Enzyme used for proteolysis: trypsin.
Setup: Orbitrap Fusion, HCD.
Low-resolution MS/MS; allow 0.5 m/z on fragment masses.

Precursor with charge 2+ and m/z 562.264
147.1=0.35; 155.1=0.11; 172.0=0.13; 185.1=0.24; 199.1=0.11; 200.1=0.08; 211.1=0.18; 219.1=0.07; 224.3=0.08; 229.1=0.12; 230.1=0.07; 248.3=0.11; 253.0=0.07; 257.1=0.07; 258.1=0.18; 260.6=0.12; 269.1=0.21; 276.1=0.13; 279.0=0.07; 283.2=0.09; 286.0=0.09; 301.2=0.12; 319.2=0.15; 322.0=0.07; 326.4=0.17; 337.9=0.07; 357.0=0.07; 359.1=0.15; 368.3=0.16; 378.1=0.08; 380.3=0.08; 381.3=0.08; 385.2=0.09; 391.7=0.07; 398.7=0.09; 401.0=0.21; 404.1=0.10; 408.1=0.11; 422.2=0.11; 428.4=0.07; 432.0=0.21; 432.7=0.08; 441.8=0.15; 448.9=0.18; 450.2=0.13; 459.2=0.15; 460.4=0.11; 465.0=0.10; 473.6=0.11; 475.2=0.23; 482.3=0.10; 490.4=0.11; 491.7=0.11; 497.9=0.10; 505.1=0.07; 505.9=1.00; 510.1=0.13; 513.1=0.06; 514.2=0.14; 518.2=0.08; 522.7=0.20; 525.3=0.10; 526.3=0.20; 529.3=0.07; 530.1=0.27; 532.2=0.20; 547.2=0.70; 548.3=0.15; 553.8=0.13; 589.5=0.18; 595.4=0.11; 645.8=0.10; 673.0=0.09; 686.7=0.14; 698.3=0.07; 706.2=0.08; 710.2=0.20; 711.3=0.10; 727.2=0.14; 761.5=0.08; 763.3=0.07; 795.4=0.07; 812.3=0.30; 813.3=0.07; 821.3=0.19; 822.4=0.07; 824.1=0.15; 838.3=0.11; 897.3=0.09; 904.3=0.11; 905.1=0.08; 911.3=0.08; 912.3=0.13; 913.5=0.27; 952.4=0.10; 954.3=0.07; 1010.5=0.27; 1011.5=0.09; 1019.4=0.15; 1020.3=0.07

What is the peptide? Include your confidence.
NGNQYPMATK
Confidence: 0.99
Next best: none

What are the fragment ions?
y1 (147.1) | b2-NH3 (155.1) | b2 (172.0) | y2 (248.3) | a3 (258.1) | b3-NH3 (269.1) | b3 (286.0) | y3 (319.2) | y4 (450.2) | y5-H2O (529.3) | y5 (547.2) | y5 M+1 (548.3) | y6 (710.2) | y6 M+1 (711.3) | y7 (838.3) | y8 (952.4)

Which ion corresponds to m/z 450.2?
What appears at m/z 450.2 is y4, namely the last 4 residues (MATK), charge 1+.

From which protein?
Copper amine oxidase domain protein (HMPREF0389_01225, D6GSY8), residues 657 to 666.